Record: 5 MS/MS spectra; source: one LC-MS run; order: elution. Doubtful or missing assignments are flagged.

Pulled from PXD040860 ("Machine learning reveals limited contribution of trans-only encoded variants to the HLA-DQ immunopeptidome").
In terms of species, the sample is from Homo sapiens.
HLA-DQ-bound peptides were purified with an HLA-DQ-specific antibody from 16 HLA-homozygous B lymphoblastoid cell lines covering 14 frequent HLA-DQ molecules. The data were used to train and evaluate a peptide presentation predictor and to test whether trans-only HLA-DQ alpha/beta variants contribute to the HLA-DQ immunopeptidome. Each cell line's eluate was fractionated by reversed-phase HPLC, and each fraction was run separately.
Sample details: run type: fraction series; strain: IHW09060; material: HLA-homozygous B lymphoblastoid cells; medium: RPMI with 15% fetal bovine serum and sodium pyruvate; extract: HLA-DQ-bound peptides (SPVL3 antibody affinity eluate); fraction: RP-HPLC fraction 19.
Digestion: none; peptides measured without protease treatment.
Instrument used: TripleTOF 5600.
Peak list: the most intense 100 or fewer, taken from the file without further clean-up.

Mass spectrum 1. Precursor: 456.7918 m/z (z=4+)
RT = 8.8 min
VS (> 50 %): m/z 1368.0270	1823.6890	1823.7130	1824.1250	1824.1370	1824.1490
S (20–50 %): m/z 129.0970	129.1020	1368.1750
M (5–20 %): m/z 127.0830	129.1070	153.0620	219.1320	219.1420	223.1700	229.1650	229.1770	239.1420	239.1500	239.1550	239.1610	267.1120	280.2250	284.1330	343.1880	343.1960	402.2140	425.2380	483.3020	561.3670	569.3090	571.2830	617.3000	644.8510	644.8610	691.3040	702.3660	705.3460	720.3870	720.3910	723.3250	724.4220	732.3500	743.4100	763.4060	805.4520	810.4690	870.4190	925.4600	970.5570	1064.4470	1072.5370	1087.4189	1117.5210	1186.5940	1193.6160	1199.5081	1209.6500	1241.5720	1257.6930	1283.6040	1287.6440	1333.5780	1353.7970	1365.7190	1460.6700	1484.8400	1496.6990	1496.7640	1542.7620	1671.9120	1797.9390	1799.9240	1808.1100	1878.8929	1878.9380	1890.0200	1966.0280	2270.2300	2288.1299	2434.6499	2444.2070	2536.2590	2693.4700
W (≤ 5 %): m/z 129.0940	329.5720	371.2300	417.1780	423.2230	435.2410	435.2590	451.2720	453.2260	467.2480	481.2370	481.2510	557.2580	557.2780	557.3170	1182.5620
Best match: not identified

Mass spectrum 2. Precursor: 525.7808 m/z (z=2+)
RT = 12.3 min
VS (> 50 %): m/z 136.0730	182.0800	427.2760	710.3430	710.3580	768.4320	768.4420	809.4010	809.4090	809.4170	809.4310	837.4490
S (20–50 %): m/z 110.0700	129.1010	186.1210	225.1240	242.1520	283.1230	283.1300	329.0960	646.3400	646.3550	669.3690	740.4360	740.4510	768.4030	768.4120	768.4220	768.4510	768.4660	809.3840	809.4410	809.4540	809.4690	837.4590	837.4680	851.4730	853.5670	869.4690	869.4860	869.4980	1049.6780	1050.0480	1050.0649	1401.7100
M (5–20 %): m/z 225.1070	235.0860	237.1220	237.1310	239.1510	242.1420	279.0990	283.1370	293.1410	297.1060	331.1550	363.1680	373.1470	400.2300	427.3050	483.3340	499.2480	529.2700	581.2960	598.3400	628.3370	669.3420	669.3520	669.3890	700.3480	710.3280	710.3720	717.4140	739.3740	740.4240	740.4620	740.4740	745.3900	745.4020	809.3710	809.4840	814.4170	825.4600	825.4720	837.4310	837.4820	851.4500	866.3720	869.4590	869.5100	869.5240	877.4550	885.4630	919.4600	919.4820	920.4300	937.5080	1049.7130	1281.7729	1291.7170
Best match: QLVAEQVTY (confidence 0.30); alternatively LQVAEQVTY (confidence 0.25); alternatively LQVSGRVEY (confidence 0.20)
Ions assigned for the first candidate:
182.0800  y1+
283.1300  y2+
710.3430  y6+
809.4010  y7+
242.1520  b2+
669.3520  b6+
768.4220  b7+
869.4690  b8+
225.1240  b2-NH3+
851.4730  b8-H2O+
740.4240  a7+
136.0730  immonium Y

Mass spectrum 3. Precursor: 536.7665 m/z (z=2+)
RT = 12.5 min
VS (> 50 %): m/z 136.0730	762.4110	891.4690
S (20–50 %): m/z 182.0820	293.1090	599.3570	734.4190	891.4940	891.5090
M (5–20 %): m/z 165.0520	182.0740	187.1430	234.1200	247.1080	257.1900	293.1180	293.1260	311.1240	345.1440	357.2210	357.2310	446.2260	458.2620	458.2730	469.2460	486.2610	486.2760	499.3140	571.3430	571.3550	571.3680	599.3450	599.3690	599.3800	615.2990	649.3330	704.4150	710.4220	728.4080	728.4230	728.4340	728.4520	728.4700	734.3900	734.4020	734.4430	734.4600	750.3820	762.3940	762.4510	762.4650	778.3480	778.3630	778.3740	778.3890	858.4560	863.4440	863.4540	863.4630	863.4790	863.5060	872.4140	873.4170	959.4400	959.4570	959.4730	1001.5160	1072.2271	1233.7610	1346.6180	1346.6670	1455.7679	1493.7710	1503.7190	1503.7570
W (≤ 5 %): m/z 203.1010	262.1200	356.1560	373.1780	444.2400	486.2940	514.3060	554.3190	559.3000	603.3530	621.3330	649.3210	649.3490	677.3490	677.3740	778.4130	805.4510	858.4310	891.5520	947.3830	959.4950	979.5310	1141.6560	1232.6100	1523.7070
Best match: ISRELYEY (confidence 0.95)
Explained intensity: 39%
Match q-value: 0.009
From protein: Protein BUD31 homolog (BUD31, P41223)
Ions assigned:
182.0820  y1+
311.1240  y2+
872.4140  y6+
959.4400  y7+
357.2210  b3+
486.2610  b4+
599.3570  b5+
762.4110  b6+
891.4690  b7+
446.2260  b7++
293.1090  y2-H2O+
469.2460  b4-NH3+
458.2730  a4+
571.3550  a5+
734.4190  a6+
863.4630  a7+
373.1780  internal SRE
136.0730  immonium Y
873.4170  y6+ 13C

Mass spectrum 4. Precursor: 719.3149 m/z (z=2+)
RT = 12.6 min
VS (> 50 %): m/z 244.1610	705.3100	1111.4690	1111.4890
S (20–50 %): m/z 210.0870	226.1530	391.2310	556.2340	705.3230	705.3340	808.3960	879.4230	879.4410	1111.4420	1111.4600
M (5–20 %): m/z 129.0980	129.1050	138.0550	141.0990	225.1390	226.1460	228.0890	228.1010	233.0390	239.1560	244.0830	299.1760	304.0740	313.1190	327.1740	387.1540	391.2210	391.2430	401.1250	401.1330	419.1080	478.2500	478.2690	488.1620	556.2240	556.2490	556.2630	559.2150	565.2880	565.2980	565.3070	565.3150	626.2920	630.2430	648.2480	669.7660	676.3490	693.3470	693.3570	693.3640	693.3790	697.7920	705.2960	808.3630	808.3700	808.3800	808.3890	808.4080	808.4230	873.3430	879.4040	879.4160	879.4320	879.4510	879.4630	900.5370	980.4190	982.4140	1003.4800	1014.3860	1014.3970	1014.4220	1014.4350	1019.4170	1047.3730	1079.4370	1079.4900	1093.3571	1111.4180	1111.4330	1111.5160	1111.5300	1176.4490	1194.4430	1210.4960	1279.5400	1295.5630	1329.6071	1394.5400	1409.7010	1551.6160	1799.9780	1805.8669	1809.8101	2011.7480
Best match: CLYCFDSSQFPK (confidence 0.70)
Ions assigned:
244.1610  y2+
391.2310  y3+
693.3570  y6+
808.3800  y7+
630.2430  b5+
1047.3730  b9+
1194.4430  b10+
129.0980  y1-H2O+
226.1530  y2-H2O+
676.3490  y6-NH3+
1176.4490  b10-H2O+

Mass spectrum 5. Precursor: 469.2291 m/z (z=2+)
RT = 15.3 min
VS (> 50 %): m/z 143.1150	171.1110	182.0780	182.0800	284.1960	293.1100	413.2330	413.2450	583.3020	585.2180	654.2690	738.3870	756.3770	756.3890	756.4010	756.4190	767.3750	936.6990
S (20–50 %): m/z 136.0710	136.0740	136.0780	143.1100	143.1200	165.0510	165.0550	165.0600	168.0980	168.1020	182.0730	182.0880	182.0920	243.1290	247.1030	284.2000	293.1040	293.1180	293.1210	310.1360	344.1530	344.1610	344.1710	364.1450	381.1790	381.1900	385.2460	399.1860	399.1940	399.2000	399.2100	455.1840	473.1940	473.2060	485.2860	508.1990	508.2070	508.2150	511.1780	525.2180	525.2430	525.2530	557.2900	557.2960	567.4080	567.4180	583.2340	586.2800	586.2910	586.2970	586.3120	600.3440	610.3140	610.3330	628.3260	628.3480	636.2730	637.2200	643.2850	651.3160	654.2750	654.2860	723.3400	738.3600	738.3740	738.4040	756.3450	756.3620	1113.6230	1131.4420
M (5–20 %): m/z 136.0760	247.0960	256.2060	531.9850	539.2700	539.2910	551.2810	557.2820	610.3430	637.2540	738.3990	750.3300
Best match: GLIEGSAQY (confidence 0.85)
Explained intensity: 30%
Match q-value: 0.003
From protein: Protein ecdysoneless homolog (ECD, O95905)
Ions assigned:
182.0800  y1+
310.1360  y2+
381.1790  y3+
525.2180  y5+
654.2750  y6+
767.3750  y7+
171.1110  b2+
284.1960  b3+
413.2450  b4+
557.2900  b6+
628.3260  b7+
756.3890  b8+
293.1100  y2-NH3+
364.1450  y3-NH3+
508.2070  y5-NH3+
636.2730  y6-H2O+
637.2540  y6-NH3+
750.3300  y7-NH3+
539.2910  b6-H2O+
610.3140  b7-H2O+
738.3740  b8-H2O+
143.1200  a2+
256.2060  a3+
385.2460  a4+
344.1530  internal GSAQ
413.2330  internal LIEG
136.0760  immonium Y